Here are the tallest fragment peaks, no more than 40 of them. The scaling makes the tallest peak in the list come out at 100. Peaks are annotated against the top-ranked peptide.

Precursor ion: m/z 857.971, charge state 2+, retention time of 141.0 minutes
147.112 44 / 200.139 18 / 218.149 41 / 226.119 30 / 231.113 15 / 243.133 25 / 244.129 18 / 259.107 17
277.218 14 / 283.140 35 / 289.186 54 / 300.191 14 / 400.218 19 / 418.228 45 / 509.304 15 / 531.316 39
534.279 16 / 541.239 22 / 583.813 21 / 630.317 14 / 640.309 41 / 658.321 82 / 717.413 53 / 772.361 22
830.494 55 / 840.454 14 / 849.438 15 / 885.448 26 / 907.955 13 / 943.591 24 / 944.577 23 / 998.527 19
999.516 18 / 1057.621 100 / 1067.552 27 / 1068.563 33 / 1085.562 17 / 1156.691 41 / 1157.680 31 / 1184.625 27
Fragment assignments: y1 at 147.112; y2-H2O at 200.139; y2 at 218.149; a2 at 231.113; internal LE at 243.133; internal DK at 244.129; b2 at 259.107; y3 at 289.186; internal LSV at 300.191; y4-H2O at 400.218; y4 at 418.228; y5 at 531.316; b10-H2O²⁺ at 534.279; b5-H2O at 541.239; b11-H2O²⁺ at 583.813; b6-H2O at 640.309; b6 at 658.321; y7 at 717.413; b7 at 772.361; y8 at 830.494; b8 at 885.448; b9 at 998.527; y10 at 1057.621; b10-H2O at 1067.552; b10-H2O iso1 at 1068.563; b10 at 1085.562; y11 at 1156.691; b11 at 1184.625
Matches:
1. [Glu->pyro-Glu]-EFGDKVNLLSVLEAAK (70%)
2. none of these (30%)
Neutral mass: 1713.927 Da

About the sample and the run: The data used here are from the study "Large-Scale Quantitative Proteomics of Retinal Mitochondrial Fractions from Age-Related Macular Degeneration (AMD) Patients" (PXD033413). The sample was obtained from Homo sapiens. Conditions of this sample: material: retinal pigment epithelium, organelle-enriched fraction; clinical group: early AMD (Minnesota Grading System stage 2). Protease used: trypsin. Instrument | Orbitrap Fusion Lumos.